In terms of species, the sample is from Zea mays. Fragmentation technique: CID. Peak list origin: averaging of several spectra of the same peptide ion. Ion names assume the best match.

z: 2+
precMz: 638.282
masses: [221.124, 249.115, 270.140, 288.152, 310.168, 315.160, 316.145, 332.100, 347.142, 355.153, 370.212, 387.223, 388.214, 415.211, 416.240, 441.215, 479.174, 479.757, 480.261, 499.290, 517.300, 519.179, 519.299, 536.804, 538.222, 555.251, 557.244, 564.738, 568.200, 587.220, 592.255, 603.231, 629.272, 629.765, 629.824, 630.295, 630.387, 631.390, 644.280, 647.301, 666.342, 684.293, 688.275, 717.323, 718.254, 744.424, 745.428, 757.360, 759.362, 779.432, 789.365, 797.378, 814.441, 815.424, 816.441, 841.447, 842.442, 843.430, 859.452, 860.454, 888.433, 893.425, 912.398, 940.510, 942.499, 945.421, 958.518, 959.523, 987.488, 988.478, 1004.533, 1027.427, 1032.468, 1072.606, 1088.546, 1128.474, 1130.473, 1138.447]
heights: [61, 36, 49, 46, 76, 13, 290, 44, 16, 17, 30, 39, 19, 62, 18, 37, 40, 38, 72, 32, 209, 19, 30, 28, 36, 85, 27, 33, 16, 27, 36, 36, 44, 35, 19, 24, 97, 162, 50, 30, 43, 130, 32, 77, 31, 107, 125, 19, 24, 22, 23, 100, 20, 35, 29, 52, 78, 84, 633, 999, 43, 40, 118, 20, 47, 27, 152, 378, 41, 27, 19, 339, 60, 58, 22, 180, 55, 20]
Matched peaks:
a2	221.12
b2	249.12
y2	310.17
internal-TDD	332.10
y3	441.22
b4	479.17
y4-NH3	538.22
y4	555.25
y9²⁺	564.74
b5	592.26
parent-H2O²⁺	629.27
parent-NH3²⁺	629.77
y5	684.29
y6	797.38
y7	912.40
y8	1027.43
y9	1128.47
Possible identities:
1. FTDDLENMYK | secure
PTMs: none | Monoisotopic mass: 1274.5489 Da | Explained intensity: 22% | Order not shown by the fragments: Y9-K10